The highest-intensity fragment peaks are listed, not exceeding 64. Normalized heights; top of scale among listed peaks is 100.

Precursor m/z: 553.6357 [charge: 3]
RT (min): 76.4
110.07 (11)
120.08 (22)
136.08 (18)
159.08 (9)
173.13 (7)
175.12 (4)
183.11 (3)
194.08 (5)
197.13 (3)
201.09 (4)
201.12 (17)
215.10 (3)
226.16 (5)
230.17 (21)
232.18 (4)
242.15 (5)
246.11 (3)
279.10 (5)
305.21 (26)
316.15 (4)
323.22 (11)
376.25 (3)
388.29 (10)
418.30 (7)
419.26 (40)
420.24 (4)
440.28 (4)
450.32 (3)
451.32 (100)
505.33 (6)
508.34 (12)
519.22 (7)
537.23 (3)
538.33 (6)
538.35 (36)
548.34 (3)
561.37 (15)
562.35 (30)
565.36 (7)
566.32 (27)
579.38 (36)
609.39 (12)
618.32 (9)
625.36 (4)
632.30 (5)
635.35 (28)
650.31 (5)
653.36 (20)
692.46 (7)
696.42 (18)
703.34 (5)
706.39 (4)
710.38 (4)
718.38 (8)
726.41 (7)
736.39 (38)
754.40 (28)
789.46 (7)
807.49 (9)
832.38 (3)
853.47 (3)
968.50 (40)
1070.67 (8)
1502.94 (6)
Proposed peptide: TGSYGALAEISASK(+304.21)
Certainty: 0.99
Mods: a TMTpro tag on K14
Molecular formula: C66[13C]7H120N16[15N]2O25
Share of listed intensity explained: 31%
Protein's organism: Mus musculus
Measured neutral mass: 1657.885 Da
Peaks accounted for: 136.08: imm. Y, 159.08: b2+, 226.16: y1++, 242.15: GAL internal, 246.11: b3+, 305.21: intact tag, 451.32: y1+, 519.22: b6-H2O+, 537.23: b6+, 538.35: y2+, 609.39: y3+, 632.30: b7-H2O+, 650.31: b7+, 696.42: y4+, 703.34: b8-H2O+, 832.38: b9-H2O+

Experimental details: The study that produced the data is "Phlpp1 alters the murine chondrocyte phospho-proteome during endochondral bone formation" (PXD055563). Organism: Mus musculus. Experimental condition: material: chondrocytes; extract: total protein (unenriched); fraction: 09. Digestion protease: trypsin. Measured on Orbitrap Fusion Lumos.